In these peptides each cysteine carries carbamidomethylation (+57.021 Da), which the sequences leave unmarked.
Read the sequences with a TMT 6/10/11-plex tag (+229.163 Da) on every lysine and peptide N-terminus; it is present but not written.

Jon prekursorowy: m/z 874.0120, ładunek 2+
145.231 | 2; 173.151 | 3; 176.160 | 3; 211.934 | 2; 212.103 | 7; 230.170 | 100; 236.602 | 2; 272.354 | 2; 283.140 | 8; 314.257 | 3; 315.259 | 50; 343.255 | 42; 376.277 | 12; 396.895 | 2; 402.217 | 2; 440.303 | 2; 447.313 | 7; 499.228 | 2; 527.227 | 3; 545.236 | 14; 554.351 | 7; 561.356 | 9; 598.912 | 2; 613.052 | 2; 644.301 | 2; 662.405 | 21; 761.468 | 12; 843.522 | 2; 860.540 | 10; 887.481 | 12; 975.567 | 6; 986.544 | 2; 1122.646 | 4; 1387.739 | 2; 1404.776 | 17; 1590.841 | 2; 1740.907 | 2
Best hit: IPNAFDVVTNAK
Conf.: 99%
Also possible: none in contention
Formula: C74[13C]8H133N17[15N]2O22
Calculated mass: 1746.0082 Da
Error: +0.7 ppm
Share of listed intensity explained: 92%
Backbone bonds with an ion: 11 of 11
Protein: Mitogen-activated protein kinase 7 (MAPK7, Q13164)
Position in protein: 86-97
Residues whose order the peaks leave open: none
Marked peaks:
- 376.277: y1 +K
- 447.313: y2 +A
- 561.356: y3 +N
- 662.405: y4 +T
- 761.468: y5 +V
- 860.540: y6 +V
- 975.567: y7 +D
- 1122.646: y8 +F
- 1404.776: y11 +PNA
- 343.255: b1 +I
- 440.303: b2 +P
- 554.351: b3 +N
- 887.481: b6 +AFD
- 986.544: b7 +V
- 843.522: y6-NH3
- 1387.739: y11-NH3
- 315.259: a1
- 212.103: int PN
- 283.140: int PNA
- 545.236: int PNAFD
- 644.301: int PNAFDV
- 230.170: whole tag

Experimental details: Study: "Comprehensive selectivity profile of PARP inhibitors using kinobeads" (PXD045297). Species sampled: Homo sapiens. Conditions of this sample: material: lysate mix of HEK293, K-562, HepG2 cells and placenta; method: kinobeads pull-down, TMT labelled. Digestion protease: trypsin.